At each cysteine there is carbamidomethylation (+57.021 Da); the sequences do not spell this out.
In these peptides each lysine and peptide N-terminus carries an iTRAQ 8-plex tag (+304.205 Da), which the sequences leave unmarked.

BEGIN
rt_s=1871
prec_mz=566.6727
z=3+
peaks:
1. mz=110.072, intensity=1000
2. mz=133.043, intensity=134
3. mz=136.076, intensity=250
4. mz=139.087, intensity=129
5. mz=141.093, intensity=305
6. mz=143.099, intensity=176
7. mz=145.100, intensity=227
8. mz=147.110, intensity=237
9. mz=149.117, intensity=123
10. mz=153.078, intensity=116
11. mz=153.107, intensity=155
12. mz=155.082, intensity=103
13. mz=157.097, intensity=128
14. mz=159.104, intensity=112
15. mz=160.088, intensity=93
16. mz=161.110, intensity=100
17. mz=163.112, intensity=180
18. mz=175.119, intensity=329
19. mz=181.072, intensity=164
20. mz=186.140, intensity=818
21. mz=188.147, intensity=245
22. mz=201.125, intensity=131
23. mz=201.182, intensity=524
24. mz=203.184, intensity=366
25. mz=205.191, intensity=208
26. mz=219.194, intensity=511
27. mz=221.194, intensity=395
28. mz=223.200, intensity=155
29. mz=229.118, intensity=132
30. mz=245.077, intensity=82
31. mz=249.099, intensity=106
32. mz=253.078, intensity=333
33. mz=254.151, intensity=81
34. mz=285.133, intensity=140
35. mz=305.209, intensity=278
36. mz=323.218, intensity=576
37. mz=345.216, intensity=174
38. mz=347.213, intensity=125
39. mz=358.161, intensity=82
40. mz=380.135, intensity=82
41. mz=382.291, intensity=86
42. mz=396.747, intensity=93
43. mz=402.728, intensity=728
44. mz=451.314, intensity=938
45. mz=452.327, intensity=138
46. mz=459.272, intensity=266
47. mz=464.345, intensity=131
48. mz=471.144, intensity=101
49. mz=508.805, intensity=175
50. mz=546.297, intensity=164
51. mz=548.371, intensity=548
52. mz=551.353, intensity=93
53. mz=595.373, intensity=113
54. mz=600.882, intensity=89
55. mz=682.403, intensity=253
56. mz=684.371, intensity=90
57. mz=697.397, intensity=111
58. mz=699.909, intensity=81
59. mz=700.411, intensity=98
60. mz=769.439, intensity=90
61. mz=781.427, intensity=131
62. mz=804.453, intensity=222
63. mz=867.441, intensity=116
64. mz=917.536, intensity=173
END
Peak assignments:
  451.31 y1
  595.37 y3
  682.40 y4
  345.22 b3 2+
  804.45 b4
  402.73 b4 2+
  917.54 b5
  459.27 b5 2+
  508.81 b6 2+
Leading candidate: RIDDIVSGSK - firm
Mods: only the fixed ones; Explained intensity: 21%; Cleavages seen: 6 of 9; Protein match: T-complex protein 1 subunit gamma (C7M84_004987, A0A3R7MH58); Position in protein: 519-528; Measured neutral mass: 1696.996 Da; Peptide ends: one end was not made by the enzyme

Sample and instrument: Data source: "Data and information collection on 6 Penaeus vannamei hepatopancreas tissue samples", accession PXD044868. Derived from Penaeus vannamei. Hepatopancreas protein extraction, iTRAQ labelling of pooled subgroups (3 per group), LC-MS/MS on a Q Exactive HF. Conditions of this sample: material: hepatopancreas; treatment: white spot syndrome virus infection; time: 12 h post infection. The digesting enzyme was trypsin. Note that the instrument was Q Exactive HF.